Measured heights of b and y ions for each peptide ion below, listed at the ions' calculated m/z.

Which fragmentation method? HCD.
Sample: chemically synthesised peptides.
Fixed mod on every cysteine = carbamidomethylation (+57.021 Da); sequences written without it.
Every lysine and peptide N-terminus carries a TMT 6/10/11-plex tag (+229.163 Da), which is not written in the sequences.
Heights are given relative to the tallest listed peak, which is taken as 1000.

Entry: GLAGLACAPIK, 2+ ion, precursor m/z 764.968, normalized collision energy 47
287.192(960) = b1
376.276(750) = y1
400.276(720) = b2
471.313(520) = b3
489.360(100) = y2
528.334(1000) = b4
586.413(470) = y3
641.418(510) = b5
657.450(110) = y4
712.456(330) = b6
817.480(40) = y5
872.486(190) = b7
888.517(20) = y6
943.523(50) = b8

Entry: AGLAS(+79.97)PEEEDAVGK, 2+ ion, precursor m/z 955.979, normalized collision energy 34
301.207(530) = b1
358.229(490) = b2
376.276(830) = y1
433.297(1000) = y2
471.313(780) = b3
532.366(310) = y3
542.350(630) = b4
603.403(940) = y4
718.430(210) = y5
847.472(250) = y6
976.515(230) = y7
1105.557(40) = y8
1202.610(720) = y9

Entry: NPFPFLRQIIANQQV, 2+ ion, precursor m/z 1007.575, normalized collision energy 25
246.145(68) = y2
344.213(781) = b1
374.203(68) = y3
441.266(82) = b2
559.283(137) = y5
588.334(274) = b3
728.437(123) = b10^2+
763.956(137) = b11^2+
820.977(82) = b12^2+
832.456(68) = b5
835.972(164) = y14^2+
885.007(438) = b13^2+
945.540(68) = b6
949.036(1000) = b14^2+
1342.783(68) = b9
1426.817(192) = y12
1455.867(151) = b10
1670.938(260) = y14

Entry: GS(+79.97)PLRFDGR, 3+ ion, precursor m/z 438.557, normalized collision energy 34
175.119(100) = y1
232.140(1000) = y2
287.192(80) = b1
325.672(120) = y5^2+
347.167(80) = y3
382.214(40) = y6^2+
410.718(100) = b5^2+
430.741(930) = y7^2+
454.190(150) = b2
494.236(280) = y4
541.765(80) = b7^2+

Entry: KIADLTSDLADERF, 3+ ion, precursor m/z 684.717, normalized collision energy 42
166.086(60) = y1
226.119(30) = y3^2+
294.218(270) = b1^2+
322.187(220) = y2
350.760(130) = b2^2+
386.278(110) = b3^2+
443.792(1000) = b4^2+
451.230(540) = y3
500.334(80) = b5^2+
550.858(50) = b6^2+
566.257(20) = y4
587.428(40) = b1
594.374(20) = b7^2+
637.294(20) = y5
651.887(260) = b8^2+
708.429(10) = b9^2+
750.378(90) = y6
801.461(20) = b11^2+
865.405(10) = y7
886.576(50) = b4
952.437(20) = y8
1053.485(20) = y9
1166.569(30) = y10

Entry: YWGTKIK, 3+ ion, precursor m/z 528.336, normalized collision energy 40
376.276(1000) = y1
393.234(790) = b1
423.812(120) = y3^2+
474.336(110) = y4^2+
489.360(440) = y2
502.847(440) = y5^2+
547.824(260) = b5^2+
579.313(240) = b2
595.887(960) = y6^2+
604.366(140) = b6^2+
636.334(140) = b3
737.382(120) = b4
947.665(30) = y4
1004.687(160) = y5
1190.766(50) = y6

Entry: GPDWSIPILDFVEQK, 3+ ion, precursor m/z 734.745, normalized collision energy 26
252.671(20) = y2^2+
317.192(20) = y3^2+
366.726(20) = y4^2+
376.276(270) = y1
440.260(140) = y5^2+
499.271(40) = b3
504.334(320) = y2
554.316(30) = y7^2+
633.377(580) = y3
659.384(280) = y9^2+
715.926(10) = y10^2+
732.445(240) = y4
772.383(140) = b5
879.514(100) = y5
885.467(1000) = b6
994.541(170) = y6
1095.604(120) = b8
1107.625(70) = y7
1208.688(40) = b9
1220.709(10) = y8
1317.762(110) = y9
1323.715(120) = b10
1470.783(30) = b11

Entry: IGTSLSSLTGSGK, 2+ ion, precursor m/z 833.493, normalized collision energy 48
343.254(1000) = b1
376.276(400) = y1
400.276(760) = b2
433.297(400) = y2
501.323(730) = b3
520.329(210) = y3
577.351(460) = y4
588.355(840) = b4
678.398(350) = y5
701.440(320) = b5
788.472(390) = b6
791.482(120) = y6
875.504(180) = b7
878.514(100) = y7
965.547(120) = y8
988.588(80) = b8

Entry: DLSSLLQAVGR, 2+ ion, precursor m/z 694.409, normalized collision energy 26
175.119(500) = y1
232.140(280) = y2
331.209(140) = y3
345.197(1000) = b1
402.246(200) = y4
458.281(630) = b2
530.305(210) = y5
545.313(380) = b3
632.345(130) = b4
643.389(280) = y6
745.429(460) = b5
756.473(190) = y7
843.505(260) = y8
858.513(410) = b6
930.537(570) = y9
986.572(360) = b7
1043.621(700) = y10
1057.609(310) = b8
1213.699(240) = b10

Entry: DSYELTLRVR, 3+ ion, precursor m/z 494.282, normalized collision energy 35
175.119(550) = y1
215.648(20) = y3^2+
272.190(90) = y4^2+
274.187(150) = y2
322.714(100) = y5^2+
345.197(190) = b1
379.256(1000) = y6^2+
430.288(50) = y3
432.229(370) = b2
443.777(40) = y7^2+
525.309(50) = y8^2+
543.373(60) = y4
568.825(470) = y9^2+
595.292(450) = b3
604.330(300) = b8^2+
644.420(80) = y5
653.864(100) = b9^2+
724.335(610) = b4
757.504(30) = y6
837.419(90) = b5
886.547(10) = y7
938.467(30) = b6

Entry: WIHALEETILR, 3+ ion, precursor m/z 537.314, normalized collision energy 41
175.119(240) = y1
288.203(60) = y2
333.700(670) = b3^2+
369.218(180) = b4^2+
401.287(50) = y3
416.250(560) = b1
425.760(30) = b5^2+
490.282(40) = b6^2+
502.335(190) = y4
529.334(1000) = b2
541.304(10) = y9^2+
554.803(20) = b7^2+
631.377(190) = y5
666.393(120) = b3
737.430(50) = b4
760.420(300) = y6
873.504(220) = y7
944.541(160) = y8
1081.600(20) = y9

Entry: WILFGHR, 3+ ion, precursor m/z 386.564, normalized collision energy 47
156.593(70) = y2^2+
175.119(650) = y1
185.103(30) = y3^2+
312.178(70) = y2
369.199(290) = y3
416.250(1000) = b1
516.268(130) = y4
529.334(160) = b2
629.352(10) = y5

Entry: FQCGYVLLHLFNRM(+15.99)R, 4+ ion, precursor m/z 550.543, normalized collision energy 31
175.119(40) = y1
330.508(50) = y7^3+
368.203(40) = y8^3+
370.187(10) = y5^2+
377.239(130) = b1
405.897(90) = y9^3+
426.729(50) = y6^2+
438.920(90) = y10^3+
495.259(290) = y7^2+
505.297(330) = b2
512.282(20) = y12^3+
551.801(440) = y8^2+
565.625(20) = y13^3+
608.343(1000) = y9^2+
657.877(840) = y10^2+
665.328(100) = b3
722.349(840) = b4
730.900(20) = b10^2+
739.408(260) = y11^2+
767.919(260) = y12^2+
847.935(60) = y13^2+
885.413(490) = b5
984.481(160) = b6
1097.565(50) = b7
1210.649(10) = b8

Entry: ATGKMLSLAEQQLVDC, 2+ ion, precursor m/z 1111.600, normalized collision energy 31
179.048(50) = y1
294.075(90) = y2
301.207(40) = b1
393.144(30) = y3
402.255(20) = b2
506.228(30) = y4
630.891(80) = b8^2+
634.286(30) = y5
666.410(110) = b9^2+
730.931(180) = b10^2+
762.345(20) = y6
794.960(310) = b11^2+
816.534(40) = b4
858.990(1000) = b12^2+
915.532(840) = b13^2+
947.575(40) = b5
965.066(410) = b14^2+
1022.579(460) = b15^2+
1060.659(60) = b6
1147.691(40) = b7
1260.775(40) = b8
1331.812(40) = b9
1460.855(40) = b10
1588.913(20) = b11
1716.972(10) = b12